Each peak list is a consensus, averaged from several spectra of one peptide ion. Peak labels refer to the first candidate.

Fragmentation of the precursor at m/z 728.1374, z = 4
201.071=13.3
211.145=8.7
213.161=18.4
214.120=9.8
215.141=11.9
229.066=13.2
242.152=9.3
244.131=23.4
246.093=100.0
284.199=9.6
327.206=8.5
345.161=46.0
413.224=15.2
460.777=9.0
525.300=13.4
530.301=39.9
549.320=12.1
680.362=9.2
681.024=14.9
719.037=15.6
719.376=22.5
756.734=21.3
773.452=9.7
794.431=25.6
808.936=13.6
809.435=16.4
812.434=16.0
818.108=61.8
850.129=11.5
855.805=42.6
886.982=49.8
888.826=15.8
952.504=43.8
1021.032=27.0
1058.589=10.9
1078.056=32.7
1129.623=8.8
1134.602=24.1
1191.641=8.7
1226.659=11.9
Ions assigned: b2 = 246.093, y20+++ = 818.108, y14++ = 886.982, b3 = 345.161, y15++ = 952.504, y21+++ = 855.805, y17++ = 1078.056, y16++ = 1021.032, y19+++ = 794.431, y18++ = 1134.602, y17+++ isotope = 719.376, y18+++ = 756.734, internal VI = 213.161, y12++ isotope = 809.435, y22+++ = 888.826, y17+++ = 719.037, y16+++ = 681.024, y12++ = 808.936, y8++ = 525.300, b2-NH3 = 229.066, y20++ = 1226.659, internal NV = 214.120, internal VIA = 284.199, y7++ = 460.777, internal PI = 211.145, internal NVI = 327.206
Best candidate: MNVIAILNHMGVYFKEEPIRELHR
Assignment confidence: 0.99
Intensity explained: 77%; Bonds covered: 12 of 23; From protein: Inducible lysine decarboxylase (cadA, P0A9H3); Location: 1-24

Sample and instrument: Taxon: Escherichia coli. The peptide ions were fragmented by HCD.